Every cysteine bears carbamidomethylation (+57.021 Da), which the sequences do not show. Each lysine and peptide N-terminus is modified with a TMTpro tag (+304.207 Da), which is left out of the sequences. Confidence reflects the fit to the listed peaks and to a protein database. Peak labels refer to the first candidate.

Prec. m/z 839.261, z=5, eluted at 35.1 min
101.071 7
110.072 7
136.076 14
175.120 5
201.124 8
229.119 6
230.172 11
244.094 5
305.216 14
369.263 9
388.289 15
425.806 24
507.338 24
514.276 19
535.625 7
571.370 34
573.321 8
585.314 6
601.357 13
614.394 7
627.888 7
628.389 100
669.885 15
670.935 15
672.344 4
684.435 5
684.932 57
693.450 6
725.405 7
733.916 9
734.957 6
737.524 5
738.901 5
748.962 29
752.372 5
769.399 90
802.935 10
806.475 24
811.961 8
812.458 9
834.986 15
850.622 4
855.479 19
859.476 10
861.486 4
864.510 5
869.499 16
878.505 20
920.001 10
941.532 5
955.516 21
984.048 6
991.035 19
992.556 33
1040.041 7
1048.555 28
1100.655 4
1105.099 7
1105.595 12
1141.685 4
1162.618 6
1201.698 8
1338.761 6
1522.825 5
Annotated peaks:
101.071	immonium Q
110.072	immonium H
136.076	immonium Y
175.120	y1
201.124	internal SL
229.119	internal LD
244.094	internal QD
305.216	cleaved tag
369.263	b1 2+
425.806	b2 2+
507.338	b3 2+
514.276	y5
571.370	b4 2+
585.314	y6
601.357	y9 2+
628.389	b5 2+
669.885	y10 2+
672.344	y7
684.932	b6 2+
725.405	y11-NH3 2+
733.916	y11 2+
737.524	b1
748.962	b7 2+
752.372	y8-NH3
769.399	y8
806.475	b8 2+
811.961	y13 2+
812.458	y13 2+ 13C
834.986	b9 2+
855.479	y14 2+
869.499	b10-H2O 2+
878.505	b10 2+
920.001	y15 2+
955.516	y16 2+
984.048	b12-NH3 2+
991.035	y17 2+
992.556	b12 2+
1040.041	y18-NH3 2+
1048.555	y18 2+
1105.099	y19 2+
1105.595	y19 2+ 13C
1201.698	y9
1338.761	y10
Best candidate: KIYQNIQDGSLDLDAAESGVQHKPSAPQGGR
Confidence: 0.99
Calculated mass: 4191.2494 Da | Share of listed intensity explained: 84% | Bond coverage: 25 of 30 | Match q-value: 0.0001 | Protein: Ras-related protein Rab-14 (Rab14, Q50HX0) | Residues: 171-201 | Protein's organism: Mus musculus | Order taken from the database: L11-D12, G19-V20, P27-G30

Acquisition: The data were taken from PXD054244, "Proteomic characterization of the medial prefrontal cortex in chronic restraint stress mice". The sample is from Mus musculus. Recorded for this sample: material: medial prefrontal cortex. The protease used was trypsin. Instrument: Orbitrap Fusion Lumos.